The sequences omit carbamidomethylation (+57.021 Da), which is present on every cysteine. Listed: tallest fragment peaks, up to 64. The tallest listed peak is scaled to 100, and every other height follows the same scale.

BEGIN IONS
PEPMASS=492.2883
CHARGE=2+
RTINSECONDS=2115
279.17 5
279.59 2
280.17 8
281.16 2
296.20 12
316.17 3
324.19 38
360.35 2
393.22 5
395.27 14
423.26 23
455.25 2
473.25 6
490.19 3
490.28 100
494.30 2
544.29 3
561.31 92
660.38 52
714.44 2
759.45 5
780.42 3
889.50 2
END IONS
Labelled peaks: y4 (490.28); y5 (561.31); y6 (660.38); b3 (324.19); b4 (423.26); a4 (395.27); a3 (296.20); y4-NH3 (473.25); y7 (759.45); y3 (393.22); y5-NH3 (544.29); int(APF) (316.17); b5 (494.30); y5²⁺ (281.16)
ID: (pyro)-QLVVAPFAR
Match probability: 0.99
Mods: cyclisation to pyroglutamate on the N-terminus; Cleavages seen: 5 of 8; From protein: Acetyltransferase, GNAT family (MXAN_1079, Q1DDD4); Species: Myxococcus xanthus; Order not fixed by the main ion series: Q1-L2, F7-R9

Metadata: Sample organism: Myxococcus xanthus DK 1622. enzyme=trypsin. Setup: Orbitrap Exploris 480, HCD.